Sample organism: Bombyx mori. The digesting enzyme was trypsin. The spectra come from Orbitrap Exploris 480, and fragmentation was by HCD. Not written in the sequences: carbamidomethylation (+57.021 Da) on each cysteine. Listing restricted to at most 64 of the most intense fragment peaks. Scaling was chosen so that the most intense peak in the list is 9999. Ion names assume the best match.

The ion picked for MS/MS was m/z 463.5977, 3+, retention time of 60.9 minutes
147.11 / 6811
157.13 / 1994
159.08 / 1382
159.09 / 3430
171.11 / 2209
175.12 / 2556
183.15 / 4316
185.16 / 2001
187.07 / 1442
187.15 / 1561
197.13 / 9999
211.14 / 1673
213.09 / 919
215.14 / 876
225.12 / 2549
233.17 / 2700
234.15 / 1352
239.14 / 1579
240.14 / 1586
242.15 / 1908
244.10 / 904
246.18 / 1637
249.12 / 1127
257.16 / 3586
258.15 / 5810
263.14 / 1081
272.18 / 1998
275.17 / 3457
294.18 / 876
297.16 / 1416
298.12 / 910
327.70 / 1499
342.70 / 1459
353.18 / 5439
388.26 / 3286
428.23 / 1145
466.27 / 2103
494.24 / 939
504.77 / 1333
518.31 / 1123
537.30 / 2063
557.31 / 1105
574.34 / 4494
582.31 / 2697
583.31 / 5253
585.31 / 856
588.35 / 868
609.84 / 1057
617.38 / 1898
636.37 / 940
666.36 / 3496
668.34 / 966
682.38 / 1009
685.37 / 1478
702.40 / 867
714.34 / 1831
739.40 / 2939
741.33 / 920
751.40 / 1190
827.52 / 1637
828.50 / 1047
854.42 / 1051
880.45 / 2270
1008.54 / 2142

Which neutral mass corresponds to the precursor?
Subtract 1.00728 from the m/z and multiply the result by 3: 1387.771 Da.

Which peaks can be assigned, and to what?
- 147.11: y1
- 246.18: y2
- 466.27: y4
- 537.30: y5
- 636.37: y6
- 751.40: y7
- 880.45: y8
- 1008.54: y9
- 504.77: y9²⁺
- 609.84: y11²⁺
- 171.11: b2
- 225.12: y4-NH3²⁺

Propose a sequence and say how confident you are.
AVPLKEDVAGYVK - firm

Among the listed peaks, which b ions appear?
b2.